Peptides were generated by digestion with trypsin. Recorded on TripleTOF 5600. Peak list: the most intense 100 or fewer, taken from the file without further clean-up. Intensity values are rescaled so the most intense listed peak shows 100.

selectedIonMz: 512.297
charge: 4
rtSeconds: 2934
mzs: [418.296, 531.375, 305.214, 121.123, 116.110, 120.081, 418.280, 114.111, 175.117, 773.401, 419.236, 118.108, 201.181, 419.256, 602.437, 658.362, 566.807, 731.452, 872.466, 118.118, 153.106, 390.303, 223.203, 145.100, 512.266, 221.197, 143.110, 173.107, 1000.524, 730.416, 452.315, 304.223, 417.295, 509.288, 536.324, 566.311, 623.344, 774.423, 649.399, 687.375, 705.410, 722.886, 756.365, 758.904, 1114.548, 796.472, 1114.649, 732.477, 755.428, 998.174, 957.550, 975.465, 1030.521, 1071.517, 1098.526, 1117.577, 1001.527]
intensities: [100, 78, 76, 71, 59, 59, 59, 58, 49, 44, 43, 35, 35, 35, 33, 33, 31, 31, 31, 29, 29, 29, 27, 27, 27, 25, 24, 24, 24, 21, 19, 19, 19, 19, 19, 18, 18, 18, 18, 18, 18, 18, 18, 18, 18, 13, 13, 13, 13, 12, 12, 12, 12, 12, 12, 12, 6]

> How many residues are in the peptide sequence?
Length: 15 residues.

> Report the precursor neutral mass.
2045.159 Da, from (m/z − 1.00728) × 4.

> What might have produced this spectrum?
(itraq8)-LLAEALNQVSQRPFR
Estimated confidence: 0.99
Lower-ranked matches: -

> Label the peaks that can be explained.
114.111 tag reporter, 116.110 tag reporter, 118.108 tag reporter, 118.118 tag reporter, 121.123 tag reporter, 175.117 y1, 390.303 a1, 418.296 b1, 419.236 y3, 509.288 y8++, 531.375 b2, 566.311 y9++, 658.362 y11++, 722.886 y12++, 731.452 b4, 773.401 y6-NH3, 872.466 y7-NH3, 1000.524 y8-NH3, 1001.527 y8-NH3 isotope, 1114.548 y9-NH3